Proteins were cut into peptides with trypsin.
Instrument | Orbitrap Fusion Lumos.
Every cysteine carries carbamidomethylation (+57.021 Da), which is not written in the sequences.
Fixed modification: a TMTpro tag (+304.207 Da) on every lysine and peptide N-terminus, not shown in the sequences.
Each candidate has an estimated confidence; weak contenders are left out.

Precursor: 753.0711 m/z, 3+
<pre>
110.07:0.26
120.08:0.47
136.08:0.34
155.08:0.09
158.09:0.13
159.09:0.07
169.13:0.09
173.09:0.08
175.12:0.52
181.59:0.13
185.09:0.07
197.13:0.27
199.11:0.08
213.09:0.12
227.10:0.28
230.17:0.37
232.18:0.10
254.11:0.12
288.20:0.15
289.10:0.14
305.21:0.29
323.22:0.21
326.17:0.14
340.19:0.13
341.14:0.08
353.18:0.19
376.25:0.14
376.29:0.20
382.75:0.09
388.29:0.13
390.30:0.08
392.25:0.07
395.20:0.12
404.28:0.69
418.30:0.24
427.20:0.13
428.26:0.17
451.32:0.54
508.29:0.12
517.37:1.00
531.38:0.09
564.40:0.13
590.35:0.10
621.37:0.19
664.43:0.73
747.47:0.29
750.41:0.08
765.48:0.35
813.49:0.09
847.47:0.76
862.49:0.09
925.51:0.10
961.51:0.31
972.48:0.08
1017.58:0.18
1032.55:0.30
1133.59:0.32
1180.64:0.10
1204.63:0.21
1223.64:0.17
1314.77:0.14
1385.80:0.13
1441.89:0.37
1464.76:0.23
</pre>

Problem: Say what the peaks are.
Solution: y1 = 175.12, y3 = 395.20, y4 = 508.29, y5 = 621.37, y6 = 750.41, y7 = 847.47, y8 = 961.51, y9 = 1032.55, y10 = 1133.59, y11 = 1204.63, b1 = 404.28, b2 = 517.37, b3 = 664.43, b4 = 765.48, b5 = 925.51, y1-NH3 = 158.09, b4-H2O = 747.47, a1 = 376.29, AT-H2O internal = 155.08, AT internal = 173.09, PE-CO internal = 199.11, PE internal = 227.10, CQ internal = 289.10, PEI internal = 340.19, NPE internal = 341.14, imm(F) = 120.08, imm(Y) = 136.08, whole tag = 305.21

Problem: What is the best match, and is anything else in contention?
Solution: VIFTCQATANPEILGYR
How sure: very high, 99%

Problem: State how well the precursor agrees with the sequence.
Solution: The error is +0.8 ppm relative to the theoretical m/z of 753.0705.